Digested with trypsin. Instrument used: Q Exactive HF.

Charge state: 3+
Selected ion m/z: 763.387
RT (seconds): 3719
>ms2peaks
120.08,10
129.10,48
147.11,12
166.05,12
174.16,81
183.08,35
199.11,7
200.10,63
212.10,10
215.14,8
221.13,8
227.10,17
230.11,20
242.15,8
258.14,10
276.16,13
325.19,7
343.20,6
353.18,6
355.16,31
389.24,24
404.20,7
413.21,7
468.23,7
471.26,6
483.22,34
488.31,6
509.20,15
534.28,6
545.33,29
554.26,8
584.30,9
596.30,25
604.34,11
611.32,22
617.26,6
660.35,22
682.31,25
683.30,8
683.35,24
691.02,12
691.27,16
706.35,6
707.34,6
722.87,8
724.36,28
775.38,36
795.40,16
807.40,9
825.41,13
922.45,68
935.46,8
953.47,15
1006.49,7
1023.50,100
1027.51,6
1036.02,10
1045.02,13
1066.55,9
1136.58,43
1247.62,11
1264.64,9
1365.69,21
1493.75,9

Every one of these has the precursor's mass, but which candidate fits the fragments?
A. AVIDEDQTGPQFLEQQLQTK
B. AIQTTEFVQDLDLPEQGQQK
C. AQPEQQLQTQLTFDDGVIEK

Answer: C
Looking at matched b and y ions, we get 1 for A, 1 for B and 19 for C.

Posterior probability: 99%
Peak labels: imm(F) = 120.08, y1-H2O = 129.10, y1 = 147.11, b2-NH3 = 183.08, int PE-CO = 199.11, b2 = 200.10, int QT-H2O = 212.10, int LT = 215.14, int PE = 227.10, int QT = 230.11, int QL = 242.15, y2-H2O = 258.14, y2 = 276.16, int LQT-H2O = 325.19, int LQT = 343.20, int QPE = 355.16, y3 = 389.24, int QLQT = 471.26, int QPEQ = 483.22, y4 = 488.31, y5 = 545.33, b5 = 554.26, int PEQQL = 596.30, y6 = 660.35, b6 = 682.31, y12^2 = 683.35, int PEQQLQ = 724.36, y7 = 775.38, b7 = 795.40, y8 = 922.45, b9-H2O = 1006.49, y9 = 1023.50, y18-H2O^2 = 1036.02, y18^2 = 1045.02, y10 = 1136.58, y11 = 1264.64, y12 = 1365.69, y13 = 1493.75